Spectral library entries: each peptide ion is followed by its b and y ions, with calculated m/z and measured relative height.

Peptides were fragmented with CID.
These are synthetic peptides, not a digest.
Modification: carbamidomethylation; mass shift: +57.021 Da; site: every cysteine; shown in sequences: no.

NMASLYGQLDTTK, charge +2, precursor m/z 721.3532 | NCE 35
925.463 -> 100 [y8], 762.399 -> 95 [y7], 1125.579 -> 56 [y10], 1196.616 -> 43 [y11], 680.307 -> 29 [b6], 464.235 -> 25 [y4]
1038.547 -> 25 [y9], 978.471 -> 20 [b9], 1093.498 -> 16 [b10], 577.319 -> 15 [y5], 317.128 -> 14 [b3], 705.378 -> 13 [y6]
246.091 -> 12 [b2], 349.208 -> 10 [y3], 517.244 -> 10 [b5], 404.160 -> 7 [b4], 865.387 -> 7 [b8], 598.812 -> 6 [y11++]
1194.546 -> 6 [b11], 664.332 -> 5 [y12++], 1295.594 -> 4 [b12], 248.160 -> 2 [y2], 737.329 -> 2 [b7]

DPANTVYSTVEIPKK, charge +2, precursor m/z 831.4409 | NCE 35
773.927 -> 100 [y14++], 1064.599 -> 40 [y9], 372.261 -> 15 [y3], 901.535 -> 12 [y8], 1163.667 -> 11 [y10], 1290.621 -> 10 [b12]
598.283 -> 9 [b6], 485.345 -> 7 [y4], 1264.715 -> 7 [y11], 814.503 -> 6 [y7], 1177.537 -> 6 [b11], 725.401 -> 5 [y13++]
758.388 -> 5 [b14++], 761.346 -> 5 [b7], 499.215 -> 4 [b5], 614.387 -> 4 [y5], 689.882 -> 4 [y12++], 713.456 -> 3 [y6]
1378.758 -> 3 [y12], 398.167 -> 2 [b4], 848.378 -> 2 [b8], 1048.495 -> 2 [b10], 284.124 -> 1 [b3], 582.337 -> 1 [y10++]
949.426 -> 1 [b9]

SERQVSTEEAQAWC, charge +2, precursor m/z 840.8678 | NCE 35
751.847 -> 100 [b13++], 1316.608 -> 97 [b12], 1245.571 -> 76 [b11], 600.310 -> 44 [b5], 1117.512 -> 43 [b10], 365.128 -> 40 [y2]
1046.475 -> 37 [b9], 917.432 -> 31 [b8], 658.807 -> 25 [b12++], 1081.426 -> 24 [y9], 1502.687 -> 24 [b13], 436.165 -> 22 [y3]
687.342 -> 22 [b6], 788.390 -> 18 [b7], 564.224 -> 15 [y4], 635.261 -> 15 [y5], 764.303 -> 12 [y6], 994.393 -> 10 [y8]
893.346 -> 9 [y7], 501.242 -> 6 [b4], 623.289 -> 6 [b11++], 373.183 -> 5 [b3], 732.830 -> 5 [y12++], 1180.494 -> 4 [y10]
797.352 -> 3 [y13++], 1308.552 -> 3 [y11], 559.260 -> 2 [b10++]

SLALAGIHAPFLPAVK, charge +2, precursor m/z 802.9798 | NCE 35
979.572 -> 100 [y9], 771.476 -> 81 [y7], 667.403 -> 68 [y13++], 1191.688 -> 60 [b12], 834.483 -> 54 [b9], 414.271 -> 45 [y4]
842.513 -> 42 [y8], 680.393 -> 36 [b14++], 1149.678 -> 36 [y11], 763.446 -> 33 [b8], 759.464 -> 22 [y15++], 702.922 -> 20 [y14++]
1220.715 -> 20 [y12], 1458.847 -> 17 [b15], 674.424 -> 15 [y6], 1359.778 -> 14 [b14], 513.303 -> 13 [b6], 575.343 -> 13 [y11++]
1078.604 -> 13 [b11], 610.861 -> 12 [y12++], 626.387 -> 12 [b7], 729.927 -> 12 [b15++], 644.874 -> 11 [b13++], 1092.656 -> 11 [y10]
385.245 -> 10 [b4], 546.832 -> 10 [y10++], 1288.741 -> 8 [b13], 456.282 -> 7 [b5], 490.290 -> 7 [y9++], 539.806 -> 7 [b11++]
596.348 -> 7 [b12++], 272.160 -> 6 [b3], 527.355 -> 6 [y5], 382.227 -> 5 [b8++], 246.181 -> 4 [y2], 317.218 -> 3 [y3]
421.760 -> 3 [y8++], 466.272 -> 3 [b10++], 1333.799 -> 2 [y13], 417.745 -> 1 [b9++], 931.536 -> 1 [b10], 1404.836 -> 1 [y14]

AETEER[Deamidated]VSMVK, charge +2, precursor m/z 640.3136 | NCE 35
464.254 -> 100 [y4], 540.274 -> 67 [y9++], 1133.514 -> 57 [b10], 816.373 -> 42 [b7], 1079.540 -> 33 [y9], 377.222 -> 30 [y3]
563.322 -> 30 [y5], 849.450 -> 28 [y7], 903.405 -> 21 [b8], 720.407 -> 20 [y6], 978.492 -> 16 [y8], 1034.446 -> 16 [b9]
246.181 -> 13 [y2], 717.305 -> 12 [b6], 201.087 -> 10 [b2], 560.220 -> 10 [b5], 302.135 -> 5 [b3], 431.177 -> 5 [b4]
604.795 -> 3 [y10++], 489.750 -> 1 [y8++]

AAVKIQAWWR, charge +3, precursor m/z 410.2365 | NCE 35
543.814 -> 100 [y8++], 579.333 -> 22 [y9++], 143.081 -> 14 [b2], 494.280 -> 12 [y7++], 361.198 -> 7 [y2], 547.278 -> 6 [y3]
618.315 -> 4 [y4], 274.142 -> 3 [y3++], 306.197 -> 3 [b6++], 682.425 -> 3 [b7], 242.150 -> 2 [b3], 309.661 -> 2 [y4++]
341.716 -> 2 [b7++], 434.756 -> 2 [b8++], 483.329 -> 1 [b5], 611.388 -> 1 [b6]

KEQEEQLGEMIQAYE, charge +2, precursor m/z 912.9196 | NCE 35
839.393 -> 100 [b14++], 1315.620 -> 34 [b11], 885.431 -> 28 [b7], 1071.495 -> 27 [b9], 757.861 -> 26 [b13++], 1443.678 -> 18 [b12]
1514.716 -> 15 [b13], 644.289 -> 14 [b5], 1202.536 -> 14 [b10], 754.344 -> 12 [y6], 940.408 -> 12 [y8], 510.219 -> 11 [y4]
772.347 -> 11 [b6], 1053.492 -> 10 [y9], 311.124 -> 7 [y2], 623.304 -> 6 [y5], 722.343 -> 5 [b12++], 942.453 -> 5 [b8]
1181.551 -> 5 [y10], 382.161 -> 4 [y3], 515.246 -> 3 [b4], 883.387 -> 3 [y7], 386.203 -> 2 [b3], 601.772 -> 2 [b10++]
658.314 -> 2 [b11++], 1310.593 -> 2 [y11]